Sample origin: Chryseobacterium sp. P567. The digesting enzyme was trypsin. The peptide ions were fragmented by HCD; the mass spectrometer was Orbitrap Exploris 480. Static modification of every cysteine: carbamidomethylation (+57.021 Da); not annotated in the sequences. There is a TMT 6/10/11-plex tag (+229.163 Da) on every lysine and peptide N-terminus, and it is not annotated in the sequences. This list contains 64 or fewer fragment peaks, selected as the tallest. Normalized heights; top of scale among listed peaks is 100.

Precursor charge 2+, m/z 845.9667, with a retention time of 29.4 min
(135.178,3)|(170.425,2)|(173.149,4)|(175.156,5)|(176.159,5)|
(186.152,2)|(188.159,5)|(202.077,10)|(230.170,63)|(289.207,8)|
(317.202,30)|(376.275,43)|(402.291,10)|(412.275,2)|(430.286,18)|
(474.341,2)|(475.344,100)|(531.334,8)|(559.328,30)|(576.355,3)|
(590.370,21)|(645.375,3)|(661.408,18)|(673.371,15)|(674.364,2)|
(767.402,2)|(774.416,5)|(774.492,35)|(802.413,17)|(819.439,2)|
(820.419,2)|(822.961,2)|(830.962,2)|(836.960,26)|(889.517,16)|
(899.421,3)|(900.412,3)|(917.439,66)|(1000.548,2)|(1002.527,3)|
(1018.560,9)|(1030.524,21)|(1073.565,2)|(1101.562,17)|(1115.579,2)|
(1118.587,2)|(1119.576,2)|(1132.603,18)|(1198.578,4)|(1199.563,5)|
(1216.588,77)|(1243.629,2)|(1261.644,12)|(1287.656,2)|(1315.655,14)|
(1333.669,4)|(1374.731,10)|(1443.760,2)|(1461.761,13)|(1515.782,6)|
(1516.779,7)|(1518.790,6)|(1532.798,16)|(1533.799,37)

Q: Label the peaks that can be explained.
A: 376.275 = y1+; 475.344 = y2+; 590.370 = y3+; 661.408 = y4+; 774.492 = y5+; 889.517 = y6+; 1018.560 = y7+; 1132.603 = y8+; 1261.644 = y9+; 1374.731 = y10+; 317.202 = b1+; 430.286 = b2+; 559.328 = b3+; 673.371 = b4+; 802.413 = b5+; 917.439 = b6+; 1030.524 = b7+; 1101.562 = b8+; 1216.588 = b9+; 1315.655 = b10+; 1000.548 = y7-H2O+; 1115.579 = y8-NH3+; 1243.629 = y9-H2O+; 412.275 = b2-H2O+; 899.421 = b6-H2O+; 900.412 = b6-NH3+; 1198.578 = b9-H2O+; 1199.563 = b9-NH3+; 289.207 = a1+; 402.291 = a2+; 531.334 = a3+; 645.375 = a4+; 774.416 = a5+; 1002.527 = a7+; 1073.565 = a8+; 1287.656 = a10+; 836.960 = precursor-H2O++; 230.170 = cleaved tag

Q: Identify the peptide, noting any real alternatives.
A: SLENEDLADVK
Confidence: firm, 99%

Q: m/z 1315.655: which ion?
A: The annotation at m/z 1315.655 is b10+, which stands for the first 10 residues (SLENEDLADV), charge 1+.

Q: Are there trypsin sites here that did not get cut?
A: Zero missed sites.